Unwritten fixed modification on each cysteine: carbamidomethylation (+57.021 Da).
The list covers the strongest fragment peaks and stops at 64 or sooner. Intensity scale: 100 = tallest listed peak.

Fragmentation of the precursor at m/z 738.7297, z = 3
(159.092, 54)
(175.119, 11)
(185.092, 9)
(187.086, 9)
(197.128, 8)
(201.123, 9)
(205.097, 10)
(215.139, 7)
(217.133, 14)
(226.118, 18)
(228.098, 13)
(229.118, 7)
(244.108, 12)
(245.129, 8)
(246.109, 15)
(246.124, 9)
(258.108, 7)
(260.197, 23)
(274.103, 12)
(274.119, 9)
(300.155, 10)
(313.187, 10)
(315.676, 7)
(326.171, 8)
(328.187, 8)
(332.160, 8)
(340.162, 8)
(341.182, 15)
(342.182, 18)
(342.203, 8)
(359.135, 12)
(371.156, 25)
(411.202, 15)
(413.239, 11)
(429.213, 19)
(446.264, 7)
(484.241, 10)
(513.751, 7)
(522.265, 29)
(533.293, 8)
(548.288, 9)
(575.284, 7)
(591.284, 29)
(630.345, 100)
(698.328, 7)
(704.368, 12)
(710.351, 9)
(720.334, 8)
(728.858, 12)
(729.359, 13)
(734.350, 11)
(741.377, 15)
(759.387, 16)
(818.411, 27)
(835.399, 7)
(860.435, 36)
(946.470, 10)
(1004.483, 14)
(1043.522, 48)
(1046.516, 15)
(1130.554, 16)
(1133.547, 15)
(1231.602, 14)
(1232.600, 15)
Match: SGTIVDILALTSPQNINNSTR
Estimated confidence: 90%
Modifications: none
Calculated monoisotopic mass: 2213.1652 Da
Precursor mass error: +0.9 ppm
Matched intensity: 30%
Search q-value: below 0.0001
From protein: Flp pilus assembly protein (rcpC, B6EQZ2)
Taxon: Aliivibrio salmonicida
Peak annotations:
mz,ion
175.119,y1
228.098,b3-H2O
246.109,b3
328.187,int(IVD)
340.162,int(PQN)
341.182,b4-H2O
342.203,int(DIL)
413.239,int(DILA)
513.751,y9-NH3^2
522.265,y9^2
591.284,y5
704.368,y6
818.411,y7
946.470,y8
1043.522,y9
1130.554,y10
1231.602,y11
1232.600,y11 M+1
Apparently also in the isolation window: FGIEGAYPPFSWTEPSGELK, charge 3, m/z 738.03; its peaks: b2 205.097, y2 260.197, y4 446.264, y5 533.293, b6 575.284, y6 630.345, y7 759.387, b8 835.399, y8 860.435, y9 1046.516, y10 1133.547

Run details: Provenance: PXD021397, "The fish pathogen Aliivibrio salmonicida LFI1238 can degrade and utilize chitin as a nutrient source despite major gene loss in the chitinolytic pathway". Sample from Aliivibrio salmonicida LFI1238. Sample conditions: strain: LFI1238; medium: minimal medium with 1% beta-chitin as sole carbon source; time: mid-exponential phase. The peptides come from proteins digested with trypsin. Instrument used: Q Exactive. Fragmentation used: HCD.